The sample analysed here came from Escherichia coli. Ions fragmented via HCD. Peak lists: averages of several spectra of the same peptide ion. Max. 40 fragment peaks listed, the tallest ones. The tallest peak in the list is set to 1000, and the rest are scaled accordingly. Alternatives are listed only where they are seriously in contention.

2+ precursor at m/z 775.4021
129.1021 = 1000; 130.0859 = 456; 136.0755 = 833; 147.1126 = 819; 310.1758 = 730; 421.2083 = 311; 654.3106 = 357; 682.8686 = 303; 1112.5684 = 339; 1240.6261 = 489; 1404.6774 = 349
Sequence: GELRVNNLSEQYK (confidence 90%)
Mods: none; Share of listed intensity explained: 89%; Protein: Probable protease SohB (sohB, P0AG14); Protein's organism: Escherichia coli; Residues whose order the peaks leave open: G1-L8, S9-E10
Marked peaks: 129.1021: y1-H2O, 130.0859: y1-NH3, 136.0755: imm(Y), 147.1126: y1, 310.1758: y2, 421.2083: y3-NH3, 654.3106: y5, 1112.5684: b10, 1240.6261: b11